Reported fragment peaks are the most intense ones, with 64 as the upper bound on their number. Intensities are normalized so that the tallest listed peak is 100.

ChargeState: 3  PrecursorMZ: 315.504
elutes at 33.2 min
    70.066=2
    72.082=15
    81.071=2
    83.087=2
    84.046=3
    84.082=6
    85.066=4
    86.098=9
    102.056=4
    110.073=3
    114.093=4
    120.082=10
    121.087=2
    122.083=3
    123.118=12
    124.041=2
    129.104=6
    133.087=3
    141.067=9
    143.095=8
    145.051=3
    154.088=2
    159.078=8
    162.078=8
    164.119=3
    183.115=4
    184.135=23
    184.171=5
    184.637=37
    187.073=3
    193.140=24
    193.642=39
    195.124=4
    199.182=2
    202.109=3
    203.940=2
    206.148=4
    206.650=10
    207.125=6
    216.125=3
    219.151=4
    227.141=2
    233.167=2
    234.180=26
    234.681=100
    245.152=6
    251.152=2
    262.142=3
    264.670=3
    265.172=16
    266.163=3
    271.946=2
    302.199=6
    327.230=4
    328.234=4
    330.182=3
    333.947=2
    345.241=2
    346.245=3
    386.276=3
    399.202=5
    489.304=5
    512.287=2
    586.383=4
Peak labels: imm(V) 72.082; imm(E-H2O) 84.046; imm(K-NH3) 84.082; imm(L/I) 86.098; imm(E) 102.056; imm(H) 110.073; imm(F) 120.082; imm(F) isotope 121.087; a2+ 159.078; b2+ 187.073; y2+ 262.142; y5++ 330.182; y3+ 399.202; y4+ 512.287
Suggested sequence: GEVFIHKD (good, 90%)
Modifications: none; Calculated mass: 943.4763 Da; Intensity explained: 15%; Bonds covered: 5 of 7; From protein: Non-POU domain-containing octamer-binding protein (NONO, Q15233); Residues: 101-108; Protein's organism: Homo sapiens; Neutral mass: 943.490 Da; Residues the ladder does not order: G1-E2, K7-D8

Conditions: The sample originates from Homo sapiens. Recorded for this sample: strain: HAP1; material: cultured cells; extract: HLA class I immunopeptides (W6/32 immunoprecipitation). Digestion protocol: none (no protease). Acquisition details: instrument Q Exactive HF, fragmentation HCD.